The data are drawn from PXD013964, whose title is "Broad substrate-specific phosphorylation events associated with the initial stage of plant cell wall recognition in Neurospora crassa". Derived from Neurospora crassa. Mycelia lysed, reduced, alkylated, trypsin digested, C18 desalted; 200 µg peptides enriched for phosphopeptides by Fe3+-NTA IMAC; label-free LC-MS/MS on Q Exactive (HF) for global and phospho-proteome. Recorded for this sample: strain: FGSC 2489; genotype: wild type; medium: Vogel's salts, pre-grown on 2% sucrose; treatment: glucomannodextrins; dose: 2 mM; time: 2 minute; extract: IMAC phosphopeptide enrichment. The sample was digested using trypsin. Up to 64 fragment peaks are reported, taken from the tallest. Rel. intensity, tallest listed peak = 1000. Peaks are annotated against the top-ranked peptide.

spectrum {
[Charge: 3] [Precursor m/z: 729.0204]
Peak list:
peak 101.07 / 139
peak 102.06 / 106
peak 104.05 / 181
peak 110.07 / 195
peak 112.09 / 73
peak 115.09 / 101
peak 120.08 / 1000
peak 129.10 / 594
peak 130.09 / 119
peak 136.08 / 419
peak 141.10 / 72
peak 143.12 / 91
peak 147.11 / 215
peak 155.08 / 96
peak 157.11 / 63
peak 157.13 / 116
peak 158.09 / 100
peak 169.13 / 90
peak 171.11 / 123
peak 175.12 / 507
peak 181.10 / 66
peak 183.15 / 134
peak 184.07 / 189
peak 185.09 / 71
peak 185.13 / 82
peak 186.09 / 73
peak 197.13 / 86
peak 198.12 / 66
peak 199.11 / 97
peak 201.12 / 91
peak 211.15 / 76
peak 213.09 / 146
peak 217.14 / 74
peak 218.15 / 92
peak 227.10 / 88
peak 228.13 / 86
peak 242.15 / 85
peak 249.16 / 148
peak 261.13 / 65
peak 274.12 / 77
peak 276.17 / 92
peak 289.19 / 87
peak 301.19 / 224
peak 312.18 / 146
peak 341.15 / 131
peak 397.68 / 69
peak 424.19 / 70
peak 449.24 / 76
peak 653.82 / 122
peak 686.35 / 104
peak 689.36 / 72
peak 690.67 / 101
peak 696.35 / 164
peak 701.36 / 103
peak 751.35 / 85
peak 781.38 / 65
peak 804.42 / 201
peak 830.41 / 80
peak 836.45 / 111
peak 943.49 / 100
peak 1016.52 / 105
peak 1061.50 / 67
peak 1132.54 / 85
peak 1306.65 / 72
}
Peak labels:
Imm-F: 120.08
y_1: 175.12
Imm-Y: 136.08
y_7: 804.42
Imm-M: 104.05
a_2: 249.16
Imm-Q: 101.07
y_11^2: 653.82
Imm-E: 102.06
y_1-NH3: 158.09
y_2: 276.17
Imm-R-NH3: 112.09
y_11: 1306.65
y_6-H2O: 689.36
b_3: 424.19
y_1-H2O: 157.11
Best candidate: YLM[Oxidation]LQVDPEFEPSKSETR (prob. 90%)
Modifications: oxidation on M3; Molecular formula: C96H149N23O33S; Monoisotopic mass: 2184.0409 Da; Error: -0.7 ppm; Matched intensity: 38%; Cleavages seen: 5 of 17; From protein: Bifunctional purine biosynthesis protein (ad-5, Q7SDI1); Position in protein: 362-379; Organism: Neurospora crassa; Observed mass: 2184.039 Da